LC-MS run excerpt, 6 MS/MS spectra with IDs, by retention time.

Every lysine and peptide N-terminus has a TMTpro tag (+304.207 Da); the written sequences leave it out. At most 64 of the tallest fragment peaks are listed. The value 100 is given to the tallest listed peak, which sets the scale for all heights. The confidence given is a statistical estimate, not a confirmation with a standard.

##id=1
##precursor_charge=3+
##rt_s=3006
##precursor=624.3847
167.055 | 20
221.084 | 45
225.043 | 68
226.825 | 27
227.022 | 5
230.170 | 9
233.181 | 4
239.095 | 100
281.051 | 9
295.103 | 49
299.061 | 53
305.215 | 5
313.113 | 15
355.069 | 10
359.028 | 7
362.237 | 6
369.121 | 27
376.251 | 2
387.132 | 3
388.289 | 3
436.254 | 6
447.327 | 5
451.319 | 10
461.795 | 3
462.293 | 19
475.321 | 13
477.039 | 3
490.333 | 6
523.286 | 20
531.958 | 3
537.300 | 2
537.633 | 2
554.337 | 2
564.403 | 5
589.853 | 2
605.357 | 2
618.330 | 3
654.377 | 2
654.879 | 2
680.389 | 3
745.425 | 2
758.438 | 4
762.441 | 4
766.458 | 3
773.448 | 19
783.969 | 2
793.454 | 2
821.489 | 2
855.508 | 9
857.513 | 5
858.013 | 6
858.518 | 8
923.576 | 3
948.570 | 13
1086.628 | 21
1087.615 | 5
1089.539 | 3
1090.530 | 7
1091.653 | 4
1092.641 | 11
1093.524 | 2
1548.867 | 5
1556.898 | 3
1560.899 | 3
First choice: AKDPSAELK
ID confidence: 90%
Competing matches: none
Formula: C65[13C]21H146N14[15N]6O24
Theoretical neutral mass: 1870.1345 Da
Source protein: Putative aminopeptidase (Bd0755, Q6MPT6)
Order not fixed by the main ion series: K2-D3, P4-S5
Annotation:
y1	451.32
y2	564.40
y6	948.57
b1	376.25
b3	923.58
b3++	462.29
b5++	554.34
b6++	589.85
b7++	654.38
whole tag	305.22
b7++ 13C	654.88

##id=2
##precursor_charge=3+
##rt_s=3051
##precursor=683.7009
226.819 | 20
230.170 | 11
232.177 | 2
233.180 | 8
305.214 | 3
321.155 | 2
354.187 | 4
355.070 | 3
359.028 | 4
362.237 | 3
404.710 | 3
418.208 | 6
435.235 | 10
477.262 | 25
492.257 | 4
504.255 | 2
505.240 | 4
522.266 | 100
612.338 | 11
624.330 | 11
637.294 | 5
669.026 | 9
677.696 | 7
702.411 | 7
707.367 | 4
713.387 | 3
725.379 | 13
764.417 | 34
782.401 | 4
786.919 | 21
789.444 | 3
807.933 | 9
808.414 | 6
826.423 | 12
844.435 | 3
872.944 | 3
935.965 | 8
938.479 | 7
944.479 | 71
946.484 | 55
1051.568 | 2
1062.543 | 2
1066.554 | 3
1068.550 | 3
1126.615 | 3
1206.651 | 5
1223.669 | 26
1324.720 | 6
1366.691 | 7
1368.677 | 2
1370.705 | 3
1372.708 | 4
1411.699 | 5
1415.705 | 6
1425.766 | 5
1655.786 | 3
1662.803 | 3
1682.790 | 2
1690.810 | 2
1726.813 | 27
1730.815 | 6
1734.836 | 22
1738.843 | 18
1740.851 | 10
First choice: GDFTTPGKDSPYR
ID confidence: 99%
Competing matches: none
Formula: C79[13C]14H143N19[15N]4O28
Theoretical neutral mass: 2048.0824 Da
Source protein: Glutamine--tRNA ligase (glnS, Q6MN89)
Order not fixed by the main ion series: G7-K8, P11-R13
Annotation:
y3	435.24
y4	522.27
y5	637.29
y7	1126.62
y8	1223.67
y8++	612.34
y9	1324.72
y10	1425.77
y10++	713.39
y11++	786.92
y12++	844.44
b1	362.24
b2	477.26
b3	624.33
b4	725.38
b5	826.42
b9++	764.42
b10++	807.93
y2-NH3	321.16
y3-NH3	418.21
y4-H2O	504.26
y4-NH3	505.24
y8-NH3	1206.65
b4-H2O	707.37
b5-H2O	808.41
p-H2O+++	677.70
internal PGKD	702.41
internal PGKDS	789.44
whole tag	305.21

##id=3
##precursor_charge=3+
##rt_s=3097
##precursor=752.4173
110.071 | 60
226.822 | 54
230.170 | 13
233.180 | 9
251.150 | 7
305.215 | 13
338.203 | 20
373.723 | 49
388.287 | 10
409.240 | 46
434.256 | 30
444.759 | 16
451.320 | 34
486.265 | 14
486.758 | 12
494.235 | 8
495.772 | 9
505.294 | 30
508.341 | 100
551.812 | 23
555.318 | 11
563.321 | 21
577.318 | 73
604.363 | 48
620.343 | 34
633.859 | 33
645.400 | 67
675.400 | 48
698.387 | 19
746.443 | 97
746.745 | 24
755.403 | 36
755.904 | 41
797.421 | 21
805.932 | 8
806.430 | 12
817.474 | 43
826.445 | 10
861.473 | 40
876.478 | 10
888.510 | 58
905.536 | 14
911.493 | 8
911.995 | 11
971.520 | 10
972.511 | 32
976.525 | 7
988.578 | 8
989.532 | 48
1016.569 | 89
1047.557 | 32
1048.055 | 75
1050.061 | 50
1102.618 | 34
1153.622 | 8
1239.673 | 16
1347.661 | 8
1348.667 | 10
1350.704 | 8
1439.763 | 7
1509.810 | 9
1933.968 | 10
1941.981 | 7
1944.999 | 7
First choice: EAVAAAAQHIQDTHGK
ID confidence: 99%
Competing matches: none
Formula: C85[13C]14H161N25[15N]4O30
Theoretical neutral mass: 2254.2315 Da
Source protein: carbonic anhydrase (Bd1735, Q6MMA1)
Order not fixed by the main ion series: none
Annotation:
y1	451.32
y2	508.34
y3	645.40
y5	861.47
y6	989.53
y7	1102.62
y7++	551.81
y8	1239.67
y8++	620.34
y13++	826.45
y15++	911.49
b1	434.26
b2	505.29
b3	604.36
b4	675.40
b5	746.44
b6	817.47
b7	888.51
b8	1016.57
b9	1153.62
b9++	577.32
b10++	633.86
b12	1509.81
b12++	755.40
b13++	805.93
y6-H2O	971.52
y6-NH3	972.51
y6-H2O++	486.27
y6-NH3++	486.76
y9-NH3	1350.70
b13-NH3++	797.42
a8	988.58
p-NH3+++	746.75
internal HI	251.15
internal HIQD	494.24
immonium H	110.07
whole tag	305.22
b12++ 13C	755.90
b13++ 13C	806.43
y15++ 13C	912.00

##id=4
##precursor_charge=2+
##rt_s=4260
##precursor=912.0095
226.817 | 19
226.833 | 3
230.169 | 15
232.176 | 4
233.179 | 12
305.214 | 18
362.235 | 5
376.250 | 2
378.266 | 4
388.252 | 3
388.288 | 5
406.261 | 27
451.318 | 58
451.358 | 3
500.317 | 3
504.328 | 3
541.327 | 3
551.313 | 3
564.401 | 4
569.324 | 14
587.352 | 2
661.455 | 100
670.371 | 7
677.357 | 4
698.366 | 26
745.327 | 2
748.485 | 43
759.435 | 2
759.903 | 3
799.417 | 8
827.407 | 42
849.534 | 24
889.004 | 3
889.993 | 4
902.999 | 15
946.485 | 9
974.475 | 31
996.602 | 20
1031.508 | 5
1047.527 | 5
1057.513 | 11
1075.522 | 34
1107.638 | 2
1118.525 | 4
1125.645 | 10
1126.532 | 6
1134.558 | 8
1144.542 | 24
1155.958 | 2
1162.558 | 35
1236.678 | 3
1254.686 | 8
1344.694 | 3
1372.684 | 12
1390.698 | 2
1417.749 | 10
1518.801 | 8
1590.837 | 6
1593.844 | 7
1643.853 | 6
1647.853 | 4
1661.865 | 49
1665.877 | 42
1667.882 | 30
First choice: TYEEFTSPLK
ID confidence: 99%
Competing matches: none
Formula: C72[13C]14H133N13[15N]4O25
Theoretical neutral mass: 1822.0010 Da
Source protein: Adenylate kinase (adk, P61115)
Order not fixed by the main ion series: none
Annotation:
y1	451.32
y2	564.40
y3	661.46
y4	748.49
y5	849.53
y6	996.60
y7	1125.65
y8	1254.69
y9	1417.75
b1	406.26
b2	569.32
b3	698.37
b4	827.41
b5	974.48
b6	1075.52
b7	1162.56
b9	1372.68
y7-H2O	1107.64
y8-H2O	1236.68
b2-H2O	551.31
b6-H2O	1057.51
b7-H2O	1144.54
a1	378.27
a2	541.33
a3	670.37
a4	799.42
a5	946.49
a6	1047.53
a7	1134.56
a9	1344.69
p-H2O++	903.00
whole tag	305.21

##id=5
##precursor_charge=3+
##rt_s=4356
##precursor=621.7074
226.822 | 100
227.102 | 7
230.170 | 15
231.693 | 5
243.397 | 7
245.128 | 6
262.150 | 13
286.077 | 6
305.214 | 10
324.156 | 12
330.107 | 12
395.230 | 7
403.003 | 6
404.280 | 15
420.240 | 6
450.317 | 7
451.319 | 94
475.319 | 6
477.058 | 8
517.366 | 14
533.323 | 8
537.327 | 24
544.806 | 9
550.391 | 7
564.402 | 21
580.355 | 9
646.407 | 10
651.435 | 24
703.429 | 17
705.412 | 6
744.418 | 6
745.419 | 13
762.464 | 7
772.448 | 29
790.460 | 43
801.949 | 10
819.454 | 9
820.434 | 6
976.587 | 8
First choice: VLEGSPPEVSLK
ID confidence: 99%
Competing matches: none
Formula: C72[13C]14H145N15[15N]4O25
Theoretical neutral mass: 1862.1010 Da
Source protein: Solute-binding protein family 3/N-terminal domain-containing protein (Bd2194, Q6ML28)
Order not fixed by the main ion series: P6-V9
Annotation:
y1	451.32
y2	564.40
y3	651.44
y7++	537.33
b1	404.28
b2	517.37
b3	646.41
b4	703.43
b5	790.46
b5-H2O	772.45
a5	762.46
internal PE	227.10
internal PPE	324.16
whole tag	305.21

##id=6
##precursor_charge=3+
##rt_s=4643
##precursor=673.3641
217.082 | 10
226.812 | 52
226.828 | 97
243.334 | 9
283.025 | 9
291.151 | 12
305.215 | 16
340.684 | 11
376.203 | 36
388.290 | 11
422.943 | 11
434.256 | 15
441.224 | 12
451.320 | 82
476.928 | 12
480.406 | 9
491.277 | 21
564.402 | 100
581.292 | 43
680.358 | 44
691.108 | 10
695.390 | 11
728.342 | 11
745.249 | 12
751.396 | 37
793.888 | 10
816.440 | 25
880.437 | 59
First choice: EM[Oxidation]VAEMTDNLLK
ID confidence: 99%
Competing matches: none
Formula: C74[13C]14H150N16[15N]4O28S2
Theoretical neutral mass: 2017.0721 Da
Source protein: Adenylate cyclase (cyaK, Q6MJX6)
Order not fixed by the main ion series: M6-L10
Annotation:
y1	451.32
y2	564.40
b1	434.26
b2	581.29
b3	680.36
b4	751.40
b5	880.44
b5-CH4SO	816.44
internal TD	217.08
whole tag	305.22

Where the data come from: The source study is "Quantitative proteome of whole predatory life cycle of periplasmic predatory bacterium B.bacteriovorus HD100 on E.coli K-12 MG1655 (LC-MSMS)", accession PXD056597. Sample organism: Bdellovibrio bacteriovorus HD100. Recorded for this sample: strain: HD100 and K-12 MG1655; material: cell pellet; genotype: wild type; medium: Ca/HEPES buffer. The protease here was trypsin. MS instrument: Orbitrap Fusion Lumos.